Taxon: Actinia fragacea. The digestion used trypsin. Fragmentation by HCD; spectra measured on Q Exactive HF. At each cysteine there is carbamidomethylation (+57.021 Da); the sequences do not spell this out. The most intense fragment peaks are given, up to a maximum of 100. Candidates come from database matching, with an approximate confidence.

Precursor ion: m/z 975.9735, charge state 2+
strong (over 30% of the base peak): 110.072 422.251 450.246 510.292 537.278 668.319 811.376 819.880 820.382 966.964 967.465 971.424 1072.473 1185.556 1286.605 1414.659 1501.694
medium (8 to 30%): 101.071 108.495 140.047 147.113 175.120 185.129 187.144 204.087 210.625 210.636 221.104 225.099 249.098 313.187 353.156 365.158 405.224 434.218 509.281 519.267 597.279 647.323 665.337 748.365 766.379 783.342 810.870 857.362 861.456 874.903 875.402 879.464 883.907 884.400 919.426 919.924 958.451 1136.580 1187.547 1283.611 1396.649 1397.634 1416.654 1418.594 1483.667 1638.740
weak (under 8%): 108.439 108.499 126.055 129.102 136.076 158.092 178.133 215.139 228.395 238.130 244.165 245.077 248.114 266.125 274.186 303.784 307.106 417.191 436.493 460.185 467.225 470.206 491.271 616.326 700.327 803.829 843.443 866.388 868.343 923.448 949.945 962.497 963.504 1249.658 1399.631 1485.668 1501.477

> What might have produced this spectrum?
LAQHSQTLTSTDAYCVR
Posterior probability: 0.99

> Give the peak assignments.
[(101.071, "immonium Q"), (110.072, "immonium H"), (136.076, "immonium Y"), (158.092, "y1-NH3"), (175.120, "y1"), (185.129, "b2"), (187.144, "TL-CO internal"), (215.139, "TL internal"), (225.099, "HS internal"), (238.130, "QH-CO internal"), (266.125, "QH internal"), (274.186, "y2"), (313.187, "b3"), (353.156, "QHS internal"), (417.191, "y3-NH3"), (422.251, "a4"), (434.218, "y3"), (450.246, "b4"), (509.281, "a5"), (519.267, "b5-H2O"), (537.278, "b5"), (597.279, "y4"), (647.323, "b6-H2O"), (665.337, "b6"), (668.319, "y5"), (748.365, "b7-H2O"), (766.379, "b7"), (783.342, "y6"), (810.870, "y14-H2O++"), (811.376, "y14-NH3++"), (819.880, "y14++"), (820.382, "y14++ isotope"), (861.456, "b8-H2O"), (866.388, "y7-H2O"), (874.903, "y15-H2O++"), (875.402, "y15-NH3++"), (879.464, "b8"), (883.907, "y15++"), (884.400, "y7"), (919.426, "y16++"), (919.924, "y16++ isotope"), (962.497, "b9-H2O"), (963.504, "b9-H2O isotope"), (966.964, "prec-H2O++"), (967.465, "prec-NH3++"), (971.424, "y8"), (1072.473, "y9"), (1185.556, "y10"), (1283.611, "b12"), (1286.605, "y11"), (1396.649, "y12-H2O"), (1397.634, "y12-NH3"), (1414.659, "y12"), (1483.667, "y13-H2O"), (1501.694, "y13"), (1638.740, "y14")]

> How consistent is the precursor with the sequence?
Calc. m/z 975.9705, error +3.0 ppm.

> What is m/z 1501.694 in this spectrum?
The identity of the m/z 1501.694 peak is y13: the last 13 residues (SQTLTSTDAYCVR), charge 1+.

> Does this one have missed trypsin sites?
Zero.

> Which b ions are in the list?
b2, b3, b4, b5, b6, b7, b8 and b12.